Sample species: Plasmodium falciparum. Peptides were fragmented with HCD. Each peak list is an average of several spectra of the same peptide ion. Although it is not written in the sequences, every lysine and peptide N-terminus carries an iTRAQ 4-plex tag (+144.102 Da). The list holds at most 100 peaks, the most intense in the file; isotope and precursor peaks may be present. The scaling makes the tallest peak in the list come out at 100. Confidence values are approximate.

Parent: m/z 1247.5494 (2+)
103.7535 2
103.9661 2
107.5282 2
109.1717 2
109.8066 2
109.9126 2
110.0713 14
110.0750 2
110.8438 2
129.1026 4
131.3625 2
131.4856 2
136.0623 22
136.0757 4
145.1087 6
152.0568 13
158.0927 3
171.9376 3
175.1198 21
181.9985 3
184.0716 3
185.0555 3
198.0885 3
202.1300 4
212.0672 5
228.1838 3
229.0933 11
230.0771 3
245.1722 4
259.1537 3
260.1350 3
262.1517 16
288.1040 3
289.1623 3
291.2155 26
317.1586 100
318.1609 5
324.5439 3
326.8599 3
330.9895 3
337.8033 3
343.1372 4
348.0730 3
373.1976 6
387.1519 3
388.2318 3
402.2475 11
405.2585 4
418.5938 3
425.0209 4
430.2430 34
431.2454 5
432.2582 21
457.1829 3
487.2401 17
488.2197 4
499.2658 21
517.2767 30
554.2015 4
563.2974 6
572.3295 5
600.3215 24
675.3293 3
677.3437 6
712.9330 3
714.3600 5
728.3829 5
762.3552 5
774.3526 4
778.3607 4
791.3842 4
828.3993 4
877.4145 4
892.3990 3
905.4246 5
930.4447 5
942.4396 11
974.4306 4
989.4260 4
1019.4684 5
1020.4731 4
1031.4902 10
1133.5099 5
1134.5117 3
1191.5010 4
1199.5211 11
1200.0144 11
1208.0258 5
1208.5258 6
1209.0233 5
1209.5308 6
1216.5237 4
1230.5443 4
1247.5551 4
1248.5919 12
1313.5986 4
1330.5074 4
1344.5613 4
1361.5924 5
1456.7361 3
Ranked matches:
1. GDITMNNNENNNNNNNMGISR	0.99
Calculated mass: 2493.0843 Da; Intensity explained: 40%; Order not shown by the fragments: T4-E9, G18-I19
Peak labels: 145.11 intact tag, 158.09 y1-NH3, 175.12 y1, 202.13 b1, 262.15 y2, 289.16 a2, 317.16 b2, 318.16 b2 iso1, 343.14 NNN internal, 402.25 a3, 430.24 b3, 431.25 b3 iso1, 432.26 y4, 457.18 NNNN internal, 563.30 y5, 677.34 y6, 774.35 y7-NH3, 791.38 y7, 905.42 y8, 1019.47 y9, 1020.47 y9 iso1, 1133.51 b9, 1134.51 b9 iso1, 1247.56 precursor(2+), 1344.56 b11-NH3, 1361.59 b11